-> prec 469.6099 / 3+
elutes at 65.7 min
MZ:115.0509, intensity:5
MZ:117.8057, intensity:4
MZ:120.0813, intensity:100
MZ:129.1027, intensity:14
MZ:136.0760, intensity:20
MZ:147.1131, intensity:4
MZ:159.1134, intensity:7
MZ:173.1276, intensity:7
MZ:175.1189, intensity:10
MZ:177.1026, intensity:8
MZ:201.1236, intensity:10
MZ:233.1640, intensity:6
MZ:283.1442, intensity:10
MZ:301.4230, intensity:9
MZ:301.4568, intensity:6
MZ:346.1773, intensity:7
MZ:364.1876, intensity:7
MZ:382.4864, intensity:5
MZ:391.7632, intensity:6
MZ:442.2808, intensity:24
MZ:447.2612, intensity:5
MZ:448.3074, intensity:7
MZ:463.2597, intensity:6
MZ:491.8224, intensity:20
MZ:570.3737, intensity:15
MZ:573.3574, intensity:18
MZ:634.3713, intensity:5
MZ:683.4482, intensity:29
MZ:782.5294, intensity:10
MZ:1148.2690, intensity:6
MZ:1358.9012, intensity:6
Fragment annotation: 175.1189 y1, 442.2808 y4, 570.3737 y5, 683.4482 y6, 782.5294 y7, 391.7632 y7^2, 448.3074 y8^2, 491.8224 y9^2, 573.3574 y10^2, 115.0509 b2, 173.1276 internal SL-CO, 201.1236 internal SL, 346.1773 internal YSL-H2O, 364.1876 internal YSL, 120.0813 immonium F, 136.0760 immonium Y
First choice: GGFYSLVIKPGLR (confident, 99%)
Molecular formula: C67H107N17O16
Calculated mass: 1405.8082 Da
Bond coverage: 9 of 12
Protein match: Acid sphingomyelinase-like phosphodiesterase (smpdl3a, A0A8M2BHJ3)
Protein's organism: Danio rerio
Residues whose order the peaks leave open: P10-L12

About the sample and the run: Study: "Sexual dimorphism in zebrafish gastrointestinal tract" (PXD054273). Origin (species): Danio rerio. Conditions of this sample: material: gastrointestinal tract. Cleavage enzyme: trypsin. The peptide ions were fragmented by HCD; the mass spectrometer was Q Exactive HF.